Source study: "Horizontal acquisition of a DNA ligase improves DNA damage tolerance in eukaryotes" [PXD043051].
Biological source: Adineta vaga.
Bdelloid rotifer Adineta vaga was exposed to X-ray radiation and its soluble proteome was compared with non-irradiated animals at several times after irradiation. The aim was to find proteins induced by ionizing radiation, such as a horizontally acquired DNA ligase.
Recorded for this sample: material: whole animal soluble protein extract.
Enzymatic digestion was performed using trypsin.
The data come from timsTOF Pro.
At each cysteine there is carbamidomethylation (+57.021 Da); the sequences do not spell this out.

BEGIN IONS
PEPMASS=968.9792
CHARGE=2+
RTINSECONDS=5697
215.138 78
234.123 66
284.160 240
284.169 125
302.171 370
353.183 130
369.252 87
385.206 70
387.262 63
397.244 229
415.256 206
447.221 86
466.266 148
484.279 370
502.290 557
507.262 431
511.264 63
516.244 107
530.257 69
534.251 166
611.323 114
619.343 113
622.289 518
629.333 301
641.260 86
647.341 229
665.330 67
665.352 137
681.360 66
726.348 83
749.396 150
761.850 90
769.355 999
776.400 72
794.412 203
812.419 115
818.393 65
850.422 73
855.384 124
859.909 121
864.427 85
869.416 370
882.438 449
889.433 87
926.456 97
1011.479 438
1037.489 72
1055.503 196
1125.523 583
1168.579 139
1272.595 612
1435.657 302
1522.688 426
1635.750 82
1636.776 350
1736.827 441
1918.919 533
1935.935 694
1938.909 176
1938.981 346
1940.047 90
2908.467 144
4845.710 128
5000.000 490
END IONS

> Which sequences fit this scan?
TVTLSYFNEIFDCLSK
How sure: confident

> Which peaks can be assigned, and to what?
| m/z | ion |
|---|---|
| 769.355 | y6 |
| 1272.595 | y10 |
| 1125.523 | y9 |
| 502.290 | b5 |
| 622.289 | y5 |
| 882.438 | y7 |
| 1736.827 | y14 |
| 1011.479 | y8 |
| 507.262 | y4 |
| 1522.688 | y12 |
| 302.171 | b3 |
| 484.279 | b5-H2O |
| 1435.657 | y11 |
| 284.160 | b3-H2O |
| 397.244 | b4-H2O |
| 647.341 | b6-H2O |
| 415.256 | b4 |
| 794.412 | b7-H2O |
| 1055.503 | b9 |
| 1168.579 | b10 |
| 665.352 | b6 |
| 859.909 | y14-H2O^2+ |
| 812.419 | b7 |
| 926.456 | b8 |
| 761.850 | y12^2+ |
| 864.427 | y7-H2O |
| 215.138 | internal TL |
| 1037.489 | b9-H2O |
| 818.393 | y13^2+ |
| 387.262 | a4 |

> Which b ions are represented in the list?
b3, b4, b5, b6, b7, b8, b9 and b10.